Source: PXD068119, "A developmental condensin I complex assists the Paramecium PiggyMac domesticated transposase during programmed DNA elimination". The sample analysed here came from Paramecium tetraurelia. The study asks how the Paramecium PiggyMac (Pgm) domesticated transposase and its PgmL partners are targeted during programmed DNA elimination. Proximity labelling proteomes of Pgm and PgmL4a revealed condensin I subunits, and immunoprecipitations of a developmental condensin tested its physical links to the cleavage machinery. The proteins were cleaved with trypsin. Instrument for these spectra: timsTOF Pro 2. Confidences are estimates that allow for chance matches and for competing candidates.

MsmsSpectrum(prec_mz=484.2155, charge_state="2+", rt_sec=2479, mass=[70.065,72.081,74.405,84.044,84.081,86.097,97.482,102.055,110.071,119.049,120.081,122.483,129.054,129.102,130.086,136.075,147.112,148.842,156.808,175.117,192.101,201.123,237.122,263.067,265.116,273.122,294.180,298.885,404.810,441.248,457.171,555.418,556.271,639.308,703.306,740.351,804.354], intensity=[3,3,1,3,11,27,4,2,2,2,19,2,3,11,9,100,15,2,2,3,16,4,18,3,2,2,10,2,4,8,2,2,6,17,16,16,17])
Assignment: YTM(+15.99)DFFK
Match confidence: high
PTMs: oxidation on M3 | Calculated monoisotopic mass: 966.4157 Da | Explained intensity: 71% | Observed mass: 966.416 Da | Order not fixed by the main ion series: none
Explained peaks: Imm-K-NH3 = 84.08, Imm-F = 120.08, y1-H2O+ = 129.10, y1-NH3+ = 130.09, Imm-Y = 136.08, y1+ = 147.11, a2+ = 237.12, internal M(+15.99)D = 263.07, b2+ = 265.12, y2+ = 294.18, y3+ = 441.25, y4+ = 556.27, y5-CH4SO+ = 639.31, y5+ = 703.31, y6+ = 804.35